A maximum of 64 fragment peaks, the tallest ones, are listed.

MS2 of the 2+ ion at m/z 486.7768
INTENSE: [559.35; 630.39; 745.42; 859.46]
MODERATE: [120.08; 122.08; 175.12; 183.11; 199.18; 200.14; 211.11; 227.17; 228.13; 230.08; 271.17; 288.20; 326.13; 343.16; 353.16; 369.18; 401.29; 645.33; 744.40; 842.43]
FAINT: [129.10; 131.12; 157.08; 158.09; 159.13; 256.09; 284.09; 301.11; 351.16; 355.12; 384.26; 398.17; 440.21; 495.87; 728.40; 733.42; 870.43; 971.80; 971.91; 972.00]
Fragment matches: 745.42 y7; 559.35 y5; 630.39 y6; 859.46 y8; 228.13 b2; 343.16 b3; 211.11 b2-NH3; 175.12 y1; 288.20 y2; 842.43 y8-NH3; 199.18 int(LL-CO); 326.13 b3-NH3; 401.29 y3; 271.17 y2-NH3; 227.17 int(LL); 200.14 a2; 230.08 int(ND); 301.11 int(NDA); 384.26 y3-NH3; 158.09 y1-NH3
Likeliest peptide: LNDAASLLR (confidence 99%)
PTMs: none; Molecular formula: C41H73N13O14; Calculated mass: 971.5400 Da; Precursor mass error: -1.0 ppm; Matched intensity: 77%; Organism: Spironucleus salmonicida; Observed mass: 971.539 Da; Residues whose order the peaks leave open: A5-S6

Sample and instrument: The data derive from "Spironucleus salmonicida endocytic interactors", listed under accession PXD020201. Sample organism: Spironucleus salmonicida. Sample conditions: extract: native anti-HA co-immunoprecipitation eluate. The digest was prepared with trypsin. The instrument was Orbitrap Fusion Lumos.